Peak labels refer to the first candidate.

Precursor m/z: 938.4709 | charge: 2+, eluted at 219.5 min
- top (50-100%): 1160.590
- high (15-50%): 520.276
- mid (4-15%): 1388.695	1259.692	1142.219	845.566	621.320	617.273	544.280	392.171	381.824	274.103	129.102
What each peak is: 392.171 -> y3 +DTR(cit) | 520.276 -> y4 +K | 1160.590 -> y9 | 1259.692 -> y10 +V | 617.273 -> b5
Best hit: GMIEWVFDIHKKDTR(cit)
Probability: 35%

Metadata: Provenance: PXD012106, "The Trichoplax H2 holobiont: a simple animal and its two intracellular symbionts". Derived from Trichoplax sp. H2. Recorded for this sample: material: whole animals. Proteins were proteolysed with trypsin. The measurements used Q Exactive as the mass spectrometer and HCD for fragmentation.